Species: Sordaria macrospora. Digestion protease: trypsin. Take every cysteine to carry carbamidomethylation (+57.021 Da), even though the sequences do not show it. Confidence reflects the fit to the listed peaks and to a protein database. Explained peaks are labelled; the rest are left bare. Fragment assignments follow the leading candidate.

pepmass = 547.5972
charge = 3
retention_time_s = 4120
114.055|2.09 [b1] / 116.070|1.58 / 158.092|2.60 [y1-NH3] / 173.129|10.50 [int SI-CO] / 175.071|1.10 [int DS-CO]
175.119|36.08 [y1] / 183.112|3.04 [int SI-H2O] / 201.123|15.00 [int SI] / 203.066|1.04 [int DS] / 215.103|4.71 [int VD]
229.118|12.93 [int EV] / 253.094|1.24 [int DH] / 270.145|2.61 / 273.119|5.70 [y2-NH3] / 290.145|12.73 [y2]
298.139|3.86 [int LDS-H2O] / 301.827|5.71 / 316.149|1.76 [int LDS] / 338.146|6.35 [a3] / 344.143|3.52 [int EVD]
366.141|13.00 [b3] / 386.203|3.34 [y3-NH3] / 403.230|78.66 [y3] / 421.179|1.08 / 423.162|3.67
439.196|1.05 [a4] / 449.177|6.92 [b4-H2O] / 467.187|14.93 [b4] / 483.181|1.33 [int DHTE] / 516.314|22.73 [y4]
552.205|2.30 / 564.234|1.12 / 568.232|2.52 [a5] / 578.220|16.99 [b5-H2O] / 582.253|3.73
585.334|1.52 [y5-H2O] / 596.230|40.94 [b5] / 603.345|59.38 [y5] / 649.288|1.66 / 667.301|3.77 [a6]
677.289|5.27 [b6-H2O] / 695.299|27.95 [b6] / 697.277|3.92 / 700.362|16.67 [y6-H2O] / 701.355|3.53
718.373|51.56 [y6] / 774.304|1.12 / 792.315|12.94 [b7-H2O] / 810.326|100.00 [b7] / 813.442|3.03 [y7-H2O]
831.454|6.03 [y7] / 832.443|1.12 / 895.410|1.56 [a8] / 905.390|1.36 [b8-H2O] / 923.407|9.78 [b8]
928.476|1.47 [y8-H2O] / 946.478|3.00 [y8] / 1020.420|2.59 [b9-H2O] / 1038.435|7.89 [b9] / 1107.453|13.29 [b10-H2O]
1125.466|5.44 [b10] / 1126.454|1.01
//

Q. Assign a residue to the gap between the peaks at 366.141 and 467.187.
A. That is a gap of 101.046, so it matches threonine (T) (residue mass 101.048).

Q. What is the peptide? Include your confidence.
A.
1. [Acetyl]-ADHTEVDLDSIIDR	99%

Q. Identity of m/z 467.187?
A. It is b4 at m/z 467.187: the first 4 residues (ADHT), charge 1+.

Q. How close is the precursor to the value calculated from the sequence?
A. Taking 547.5969 as the calculated m/z, the error equals +0.5 ppm.